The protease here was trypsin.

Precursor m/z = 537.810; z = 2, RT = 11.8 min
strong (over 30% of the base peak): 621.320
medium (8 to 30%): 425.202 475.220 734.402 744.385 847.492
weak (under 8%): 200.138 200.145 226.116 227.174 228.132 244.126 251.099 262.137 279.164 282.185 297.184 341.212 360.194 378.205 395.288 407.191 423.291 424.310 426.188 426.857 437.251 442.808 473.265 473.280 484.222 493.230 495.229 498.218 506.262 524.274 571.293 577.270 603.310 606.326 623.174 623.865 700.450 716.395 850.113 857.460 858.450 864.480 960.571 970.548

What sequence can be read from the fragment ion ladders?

The precursor m/z of 537.810 at charge 2+ translates to a neutral mass of 1073.605 Da.

y series read C-terminus first; origin at water plus a proton (19.018):
y2 262.137: +243.119 = perhaps D + K, or G + W, or R + S (order unknown)
y3 425.202: +163.065 = Y
y4 524.274: +99.072 = V
y5 621.320: +97.046 = P
y6 734.402: +113.082 = L/I
y7 847.492: +113.090 = L/I
y8 960.571: +113.079 = L/I
What remains between the final y ion and the whole peptide (MH+)? 114.04 = N

For the b series, read from the N-terminus and start from a proton (1.007):
b2 228.132: +227.125 = perhaps A + R, or L/I + N, or Q + V (order unknown)
b3 341.212: +113.080 = L/I

These singly charged ions give only part of the sequence: NLLLPVY<gap 243.119>. Read L as L or I.

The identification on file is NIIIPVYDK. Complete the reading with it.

DK accounts for the 243.119 gap (calc. 243.122).
The peptide's calculated mass is 1073.612 Da.

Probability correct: 0.99
Fragment matches: 262.14 (y(2) +DK), 425.20 (y(3) +Y), 524.27 (y(4) +V), 621.32 (y(5) +P), 734.40 (y(6) +I), 847.49 (y(7) +I), 960.57 (y(8) +I), 228.13 (b(2) +NI), 341.21 (b(3) +I), 244.13 (y(2)-18), 407.19 (y(3)-18), 506.26 (y(4)-18), 603.31 (y(5)-18), 716.40 (y(6)-18), 200.14 (a(2)), 227.17 (int. II), 423.29 (int. IIPV)